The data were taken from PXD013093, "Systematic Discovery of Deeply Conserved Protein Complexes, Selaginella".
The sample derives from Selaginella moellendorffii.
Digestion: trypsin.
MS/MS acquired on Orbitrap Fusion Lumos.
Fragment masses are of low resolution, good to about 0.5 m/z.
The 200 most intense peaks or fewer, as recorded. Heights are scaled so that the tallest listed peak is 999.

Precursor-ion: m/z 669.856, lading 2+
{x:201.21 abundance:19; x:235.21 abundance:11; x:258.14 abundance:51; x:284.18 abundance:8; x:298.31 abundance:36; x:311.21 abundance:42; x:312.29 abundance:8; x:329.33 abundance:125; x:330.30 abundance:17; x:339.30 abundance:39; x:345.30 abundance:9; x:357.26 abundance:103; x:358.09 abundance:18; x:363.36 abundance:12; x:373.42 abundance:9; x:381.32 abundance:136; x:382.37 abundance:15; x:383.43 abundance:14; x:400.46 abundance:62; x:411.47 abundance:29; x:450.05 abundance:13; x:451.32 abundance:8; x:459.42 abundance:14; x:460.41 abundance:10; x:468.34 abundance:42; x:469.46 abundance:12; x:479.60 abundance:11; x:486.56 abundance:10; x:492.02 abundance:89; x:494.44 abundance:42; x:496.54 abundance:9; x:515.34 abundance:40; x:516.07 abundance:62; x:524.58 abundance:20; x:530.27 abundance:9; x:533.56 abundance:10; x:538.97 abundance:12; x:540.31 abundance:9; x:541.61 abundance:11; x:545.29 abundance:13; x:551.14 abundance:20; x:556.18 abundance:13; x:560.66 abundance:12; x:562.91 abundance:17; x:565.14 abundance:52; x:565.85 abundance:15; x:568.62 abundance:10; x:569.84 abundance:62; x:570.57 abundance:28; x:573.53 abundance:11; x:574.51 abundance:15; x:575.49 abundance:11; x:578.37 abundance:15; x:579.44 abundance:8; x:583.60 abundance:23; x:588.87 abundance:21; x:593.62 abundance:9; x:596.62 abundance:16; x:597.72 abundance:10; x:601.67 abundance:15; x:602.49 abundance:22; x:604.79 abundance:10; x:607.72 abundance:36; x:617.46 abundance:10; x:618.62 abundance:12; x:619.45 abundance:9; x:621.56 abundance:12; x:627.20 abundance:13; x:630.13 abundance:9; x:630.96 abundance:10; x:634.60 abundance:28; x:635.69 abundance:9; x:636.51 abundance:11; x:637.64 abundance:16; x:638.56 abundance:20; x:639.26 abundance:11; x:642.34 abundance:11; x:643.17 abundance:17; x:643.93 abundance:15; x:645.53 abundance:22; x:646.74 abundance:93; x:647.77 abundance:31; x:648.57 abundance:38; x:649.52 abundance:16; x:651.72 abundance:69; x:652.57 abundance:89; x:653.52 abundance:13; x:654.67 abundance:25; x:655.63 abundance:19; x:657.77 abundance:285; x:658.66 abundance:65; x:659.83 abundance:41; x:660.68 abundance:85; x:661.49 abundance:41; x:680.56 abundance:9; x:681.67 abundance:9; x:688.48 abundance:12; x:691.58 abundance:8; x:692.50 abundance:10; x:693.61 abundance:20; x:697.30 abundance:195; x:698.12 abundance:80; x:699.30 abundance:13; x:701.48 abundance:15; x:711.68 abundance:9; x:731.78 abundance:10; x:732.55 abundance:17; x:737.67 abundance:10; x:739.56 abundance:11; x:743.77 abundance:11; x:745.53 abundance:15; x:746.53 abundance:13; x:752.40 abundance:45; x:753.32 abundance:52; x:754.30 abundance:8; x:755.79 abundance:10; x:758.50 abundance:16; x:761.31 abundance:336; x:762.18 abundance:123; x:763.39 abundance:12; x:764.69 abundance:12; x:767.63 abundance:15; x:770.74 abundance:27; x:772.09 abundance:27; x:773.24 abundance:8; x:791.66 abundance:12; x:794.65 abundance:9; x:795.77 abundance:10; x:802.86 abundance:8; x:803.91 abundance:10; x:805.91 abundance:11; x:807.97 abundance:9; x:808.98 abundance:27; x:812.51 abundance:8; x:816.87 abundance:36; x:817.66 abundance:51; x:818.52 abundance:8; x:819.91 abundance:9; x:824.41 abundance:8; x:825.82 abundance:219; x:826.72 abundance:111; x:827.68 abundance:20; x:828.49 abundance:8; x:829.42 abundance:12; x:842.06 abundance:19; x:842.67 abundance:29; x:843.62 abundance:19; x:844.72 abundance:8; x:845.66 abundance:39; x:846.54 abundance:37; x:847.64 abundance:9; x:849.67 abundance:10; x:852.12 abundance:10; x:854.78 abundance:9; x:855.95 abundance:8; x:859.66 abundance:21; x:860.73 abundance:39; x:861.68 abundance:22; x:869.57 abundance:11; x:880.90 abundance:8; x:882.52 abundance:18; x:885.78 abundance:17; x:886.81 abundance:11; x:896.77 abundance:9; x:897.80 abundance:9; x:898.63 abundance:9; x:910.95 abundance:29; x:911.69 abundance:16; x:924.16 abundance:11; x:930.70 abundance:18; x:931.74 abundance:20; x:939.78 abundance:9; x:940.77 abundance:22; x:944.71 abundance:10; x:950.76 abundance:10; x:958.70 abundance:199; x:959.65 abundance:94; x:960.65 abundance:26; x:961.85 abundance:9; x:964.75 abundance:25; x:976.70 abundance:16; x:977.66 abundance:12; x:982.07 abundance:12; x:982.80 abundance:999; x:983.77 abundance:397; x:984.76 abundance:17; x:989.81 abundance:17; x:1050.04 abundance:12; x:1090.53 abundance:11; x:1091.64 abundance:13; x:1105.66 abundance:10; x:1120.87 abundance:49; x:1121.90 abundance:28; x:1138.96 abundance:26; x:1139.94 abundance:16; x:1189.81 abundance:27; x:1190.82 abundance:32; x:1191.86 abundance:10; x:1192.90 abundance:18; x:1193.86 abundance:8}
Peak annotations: 381.32 y3; 494.44 y4; 982.80 y8; 492.02 y8 2+; 258.14 b3; 357.26 b4; 845.66 b8; 958.70 b9; 964.75 y8-H2O; 1120.87 y10-H2O; 339.30 b4-H2O; 329.33 a4; 660.68 prec-H2O 2+; 358.09 b4 M+1; 382.37 y3 M+1; 959.65 b9 M+1; 983.77 y8 M+1; 1121.90 y10-H2O M+1
Best match: AEGVPDYLIPHK
How sure: 99%
Elemental formula: C62H95N15O18
Monoisotopic mass: 1337.6980 Da
Intensity explained: 35%
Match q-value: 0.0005
Order taken from the database: A1-G3, P5-L8, P10-K12